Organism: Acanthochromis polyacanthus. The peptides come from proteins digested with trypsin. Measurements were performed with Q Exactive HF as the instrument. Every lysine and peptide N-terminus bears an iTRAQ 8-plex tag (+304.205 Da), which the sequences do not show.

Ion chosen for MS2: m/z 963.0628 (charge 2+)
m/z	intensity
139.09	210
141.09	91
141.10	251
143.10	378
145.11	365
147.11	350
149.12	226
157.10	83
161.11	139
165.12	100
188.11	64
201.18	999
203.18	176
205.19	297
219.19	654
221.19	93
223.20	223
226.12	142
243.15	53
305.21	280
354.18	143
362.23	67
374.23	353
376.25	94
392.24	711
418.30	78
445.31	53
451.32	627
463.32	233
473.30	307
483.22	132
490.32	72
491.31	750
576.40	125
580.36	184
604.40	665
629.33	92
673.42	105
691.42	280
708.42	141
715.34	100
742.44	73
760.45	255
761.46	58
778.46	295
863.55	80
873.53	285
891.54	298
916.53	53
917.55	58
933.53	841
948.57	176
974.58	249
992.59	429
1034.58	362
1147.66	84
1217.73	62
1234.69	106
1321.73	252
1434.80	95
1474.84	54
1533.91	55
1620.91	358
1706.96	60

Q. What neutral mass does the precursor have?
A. A neutral mass of 1924.111 Da follows from (m/z − 1.00728) × 2.

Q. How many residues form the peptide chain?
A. Peptide length = 12 residues.

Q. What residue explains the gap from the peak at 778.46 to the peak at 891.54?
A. Between the peaks lies a gap of 113.08, matching leucine or isoleucine (L/I), for which the residue mass is 113.08.

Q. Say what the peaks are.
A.
y5+ 933.53
b2+ 491.31
b1+ 392.24
b3+ 604.40
y1+ 451.32
b7+ 992.59
y6+ 1034.58
b2-H2O+ 473.30
b6+ 891.54
b5+ 778.46
b6-H2O+ 873.53
whole tag 305.21
b4+ 691.42
b5-H2O+ 760.45
y9+ 1321.73
b7-H2O+ 974.58
a2+ 463.32
y2+ 580.36
int PQQ 354.18
int PQ 226.12
y3+ 708.42
int PQQE 483.22
a3+ 576.40
y8+ 1234.69
b4-H2O+ 673.42
y10+ 1434.80
y7+ 1147.66
a6+ 863.55

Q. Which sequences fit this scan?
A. SVISSITPQQEK 99%

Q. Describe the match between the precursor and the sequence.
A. Error in ppm: +1.0 (calculated m/z 963.0618).

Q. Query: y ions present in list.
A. y1, y2, y3, y5, y6, y7, y8, y9 and y10.